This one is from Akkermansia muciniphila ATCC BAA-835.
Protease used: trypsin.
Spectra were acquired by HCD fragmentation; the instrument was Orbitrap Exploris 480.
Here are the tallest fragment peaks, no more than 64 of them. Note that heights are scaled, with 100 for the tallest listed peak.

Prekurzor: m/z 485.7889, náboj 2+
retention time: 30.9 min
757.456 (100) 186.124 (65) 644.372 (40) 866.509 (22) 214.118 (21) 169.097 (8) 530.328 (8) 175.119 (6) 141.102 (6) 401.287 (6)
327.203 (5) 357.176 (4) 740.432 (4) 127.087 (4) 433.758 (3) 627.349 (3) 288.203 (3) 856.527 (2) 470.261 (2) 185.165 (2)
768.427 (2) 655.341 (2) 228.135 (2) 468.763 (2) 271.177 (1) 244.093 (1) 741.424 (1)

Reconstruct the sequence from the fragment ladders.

Neutral mass 969.563 Da (precursor m/z 485.7889, 2+).

For the y series, read from the C-terminus and start from water plus a proton (19.018):
y1 175.119: +156.101 = R
y2 288.203: +113.084 = L/I
y3 401.287: +113.084 = L/I
y4 530.328: +129.041 = E
y5 644.372: +114.044 = N
y6 757.456: +113.084 = L/I
y7 856.527: +99.071 = V
From the last y ion to the intact peptide (MH+): 114.04 = N

b ladder from the N-terminus, baseline proton = 1.007:
b2 214.118: +213.111 = possibly G + R, or N + V (order not shown)
b3 327.203: +113.085 = L/I

The peptide comes out as NVLNEIIR, calculated mass 969.561 Da. Telling L from I takes more than these masses.

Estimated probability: 99%
Identified fragments: {"y6": 757.456, "a2": 186.124, "y5": 644.372, "b2": 214.118, "y4": 530.328, "y1": 175.119, "y3": 401.287, "b3": 327.203, "internal LNE": 357.176, "y6-NH3": 740.432, "y5-NH3": 627.349, "y2": 288.203, "y7": 856.527, "internal LNEI": 470.261, "internal LN": 228.135, "y2-NH3": 271.177, "internal NE": 244.093}